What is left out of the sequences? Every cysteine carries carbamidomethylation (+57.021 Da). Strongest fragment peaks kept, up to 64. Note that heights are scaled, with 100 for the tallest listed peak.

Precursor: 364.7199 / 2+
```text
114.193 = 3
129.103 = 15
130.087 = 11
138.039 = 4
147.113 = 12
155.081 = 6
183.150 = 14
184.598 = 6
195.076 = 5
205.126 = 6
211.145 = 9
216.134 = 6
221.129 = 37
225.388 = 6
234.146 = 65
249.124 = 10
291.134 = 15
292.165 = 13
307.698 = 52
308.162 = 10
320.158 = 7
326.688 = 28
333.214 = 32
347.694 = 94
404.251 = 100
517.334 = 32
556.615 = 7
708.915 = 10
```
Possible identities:
  NPLAVSK - 99%
Molecular formula: C32H57N9O10; Monoisotopic mass: 727.4228 Da; Precursor error: +3.3 ppm; Share of listed intensity explained: 59%; Taxon: Homo sapiens
Fragment ions: y1-H2O = 129.103, y1-NH3 = 130.087, y1 = 147.113, internal-PL-CO = 183.150, b2-NH3 = 195.076, internal-PL = 211.145, y2-H2O = 216.134, y2 = 234.146, y6^2 = 307.698, b3-NH3 = 308.162, y3 = 333.214, y4 = 404.251, y5 = 517.334

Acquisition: The sample was taken from Homo sapiens. For digestion, trypsin was used. Which fragmentation method? HCD.